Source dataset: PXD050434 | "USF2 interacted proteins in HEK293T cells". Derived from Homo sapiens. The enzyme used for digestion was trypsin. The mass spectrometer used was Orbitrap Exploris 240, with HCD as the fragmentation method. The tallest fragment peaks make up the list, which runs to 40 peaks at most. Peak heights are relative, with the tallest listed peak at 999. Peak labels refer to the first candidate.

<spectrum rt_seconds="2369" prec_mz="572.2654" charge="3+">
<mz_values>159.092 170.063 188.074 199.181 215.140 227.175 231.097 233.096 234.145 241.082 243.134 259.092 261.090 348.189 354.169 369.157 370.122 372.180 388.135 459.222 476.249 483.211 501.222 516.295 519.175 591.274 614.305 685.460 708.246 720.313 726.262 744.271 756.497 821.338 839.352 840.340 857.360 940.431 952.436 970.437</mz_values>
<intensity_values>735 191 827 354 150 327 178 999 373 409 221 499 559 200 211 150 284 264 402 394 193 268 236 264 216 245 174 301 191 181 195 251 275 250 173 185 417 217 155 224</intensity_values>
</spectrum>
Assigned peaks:
- a2, 233.096
- b2, 261.090
- y7, 857.360
- internal-EEE, 388.135
- y4-17, 459.222
- y2, 234.145
- internal-EEE-18, 370.122
- y6, 744.271
- y5, 591.274
- internal-EEEI, 501.222
- y8, 970.437
- b4, 519.175
- y3, 348.189
- y6-18, 726.262
- y4, 476.249
- y7-17, 840.340
- y7-18, 839.352
- y8-18, 952.436
First choice: MEEEILLLEDQNSK with an aluminium ion in place of three protons (+23.958 Da) (unlocalised)
Confidence in the match: 0.90
Protein match: Myosin-10 (MYH10, P35580)
Position in protein: 983-996